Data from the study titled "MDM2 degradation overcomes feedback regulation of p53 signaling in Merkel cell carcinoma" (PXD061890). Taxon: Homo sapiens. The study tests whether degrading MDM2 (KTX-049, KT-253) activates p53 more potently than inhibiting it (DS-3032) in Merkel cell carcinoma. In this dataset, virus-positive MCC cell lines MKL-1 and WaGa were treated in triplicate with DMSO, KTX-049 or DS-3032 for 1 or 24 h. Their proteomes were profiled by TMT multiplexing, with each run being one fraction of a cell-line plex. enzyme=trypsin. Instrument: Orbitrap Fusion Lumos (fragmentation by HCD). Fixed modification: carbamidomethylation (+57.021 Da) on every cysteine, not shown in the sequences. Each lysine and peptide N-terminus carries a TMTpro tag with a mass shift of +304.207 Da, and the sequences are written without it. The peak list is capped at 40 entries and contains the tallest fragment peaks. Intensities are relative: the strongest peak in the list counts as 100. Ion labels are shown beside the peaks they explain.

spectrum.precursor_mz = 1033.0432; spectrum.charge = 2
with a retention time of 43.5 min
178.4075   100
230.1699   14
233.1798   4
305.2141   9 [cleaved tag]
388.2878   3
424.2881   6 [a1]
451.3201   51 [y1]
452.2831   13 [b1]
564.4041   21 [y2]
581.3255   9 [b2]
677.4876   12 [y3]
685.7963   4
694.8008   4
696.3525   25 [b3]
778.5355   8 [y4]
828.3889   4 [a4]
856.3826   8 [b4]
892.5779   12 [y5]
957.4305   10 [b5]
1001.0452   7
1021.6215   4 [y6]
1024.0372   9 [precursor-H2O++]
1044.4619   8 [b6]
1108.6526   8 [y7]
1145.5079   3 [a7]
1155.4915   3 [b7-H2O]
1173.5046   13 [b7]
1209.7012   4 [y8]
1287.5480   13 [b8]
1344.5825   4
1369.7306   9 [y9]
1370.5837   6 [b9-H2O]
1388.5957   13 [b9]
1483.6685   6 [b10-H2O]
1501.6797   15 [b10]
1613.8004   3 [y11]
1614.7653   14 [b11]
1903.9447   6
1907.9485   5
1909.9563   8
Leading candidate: FEDCTSENTLIK (prob. 0.99)
Modifications: only the fixed ones; Chemical formula: C77[13C]14H147N17[15N]4O30S; Precursor mass error: +1.2 ppm; Matched intensity: 67%; Backbone bonds with an ion: 11 of 11; Source protein: Pre-mRNA-splicing factor ATP-dependent RNA helicase PRP16 (DHX38, Q92620); Protein positions: 615-626; Protein's organism: Homo sapiens; Order not fixed by the main ion series: none